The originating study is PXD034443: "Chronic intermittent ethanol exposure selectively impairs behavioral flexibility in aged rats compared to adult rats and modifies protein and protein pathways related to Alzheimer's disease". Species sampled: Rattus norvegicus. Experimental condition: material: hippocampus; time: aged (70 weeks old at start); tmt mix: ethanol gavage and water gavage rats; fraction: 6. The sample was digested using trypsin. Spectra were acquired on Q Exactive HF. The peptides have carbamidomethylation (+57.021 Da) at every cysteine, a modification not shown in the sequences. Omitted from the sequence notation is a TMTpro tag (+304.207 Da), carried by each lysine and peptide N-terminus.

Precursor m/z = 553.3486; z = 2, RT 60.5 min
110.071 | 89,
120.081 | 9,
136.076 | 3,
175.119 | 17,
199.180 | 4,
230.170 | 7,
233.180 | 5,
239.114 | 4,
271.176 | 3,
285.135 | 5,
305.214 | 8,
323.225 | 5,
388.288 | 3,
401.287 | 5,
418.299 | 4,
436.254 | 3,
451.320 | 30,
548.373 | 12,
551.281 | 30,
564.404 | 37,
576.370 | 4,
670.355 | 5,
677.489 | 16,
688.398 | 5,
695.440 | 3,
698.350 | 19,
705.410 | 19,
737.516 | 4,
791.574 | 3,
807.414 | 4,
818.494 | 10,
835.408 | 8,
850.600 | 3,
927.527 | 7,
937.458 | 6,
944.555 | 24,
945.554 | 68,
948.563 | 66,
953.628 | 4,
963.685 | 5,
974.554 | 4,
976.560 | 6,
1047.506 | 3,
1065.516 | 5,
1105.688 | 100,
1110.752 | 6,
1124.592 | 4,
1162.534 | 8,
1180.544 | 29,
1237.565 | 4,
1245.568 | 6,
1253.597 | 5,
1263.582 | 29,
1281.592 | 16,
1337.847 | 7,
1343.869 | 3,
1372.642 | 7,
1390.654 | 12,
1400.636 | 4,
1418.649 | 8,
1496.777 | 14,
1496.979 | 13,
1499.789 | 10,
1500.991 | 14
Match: LSAEILR [very likely, 85%] / LASEILR [long shot, 5%]
Modified residues: only the fixed ones
Monoisotopic mass: 1104.6827 Da
Error: -0.1 ppm
Intensity explained: 21%
Taxon: Rattus norvegicus
Neutral mass: 1104.683 Da
Peak assignments (first sequence): 1105.688 is p, 705.410 is b4, 175.119 is y1, 548.373 is a3, 818.494 is b5, 305.214 is tag ion, 401.287 is y3, 688.398 is y6, 576.370 is b3, 418.299 is b1, 271.176 is y2-NH3